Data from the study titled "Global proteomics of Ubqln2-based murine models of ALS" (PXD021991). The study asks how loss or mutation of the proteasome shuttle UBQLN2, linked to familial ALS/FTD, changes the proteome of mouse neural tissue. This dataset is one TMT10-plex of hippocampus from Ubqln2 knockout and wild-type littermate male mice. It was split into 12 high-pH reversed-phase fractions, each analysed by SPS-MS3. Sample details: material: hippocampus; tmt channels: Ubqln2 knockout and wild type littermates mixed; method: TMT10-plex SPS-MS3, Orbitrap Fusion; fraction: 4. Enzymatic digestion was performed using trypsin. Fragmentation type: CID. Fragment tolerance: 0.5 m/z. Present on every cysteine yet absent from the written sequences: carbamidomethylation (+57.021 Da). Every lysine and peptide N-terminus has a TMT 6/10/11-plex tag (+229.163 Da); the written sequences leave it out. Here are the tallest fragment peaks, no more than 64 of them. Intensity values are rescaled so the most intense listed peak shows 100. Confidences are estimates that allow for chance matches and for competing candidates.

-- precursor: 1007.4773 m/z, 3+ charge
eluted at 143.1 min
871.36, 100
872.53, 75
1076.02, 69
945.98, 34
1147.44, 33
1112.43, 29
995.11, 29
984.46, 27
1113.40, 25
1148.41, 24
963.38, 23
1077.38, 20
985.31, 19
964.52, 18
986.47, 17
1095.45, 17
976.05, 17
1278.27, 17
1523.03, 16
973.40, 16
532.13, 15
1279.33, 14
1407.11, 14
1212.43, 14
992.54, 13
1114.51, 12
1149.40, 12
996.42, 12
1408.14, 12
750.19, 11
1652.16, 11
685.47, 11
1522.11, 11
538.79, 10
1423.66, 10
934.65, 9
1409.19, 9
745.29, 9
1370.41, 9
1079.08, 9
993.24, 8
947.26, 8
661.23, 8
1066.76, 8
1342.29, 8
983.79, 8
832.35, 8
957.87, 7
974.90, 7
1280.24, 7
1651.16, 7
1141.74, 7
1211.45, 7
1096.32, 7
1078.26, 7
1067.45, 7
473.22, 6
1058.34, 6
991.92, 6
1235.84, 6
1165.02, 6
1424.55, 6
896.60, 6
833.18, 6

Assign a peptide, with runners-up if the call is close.
EEEQSMLAMEDEGTVQLPLEGHYR
Reliability: 99%
Other contenders: none

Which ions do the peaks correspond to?
871.36,y7+
945.98,b15-H2O++
1147.44,b8+
1112.43,y9+
984.46,y8+
1113.40,y9+ 13C
1148.41,b8+ 13C
963.38,b6+
985.31,y8+ 13C
964.52,b6+ 13C
1095.45,y9-NH3+ or y19++
973.40,y17++
532.13,y4+
750.19,y13++
685.47,y12++
538.79,y14+++ or b7++
1423.66,b23++
745.29,b4+
661.23,y5+
1342.29,b22++
832.35,b5+
1211.45,y10+
1058.34,b7-H2O+

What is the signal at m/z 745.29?
That's b4+ at m/z 745.29, in other words the first 4 residues (EEEQ), charge 1+.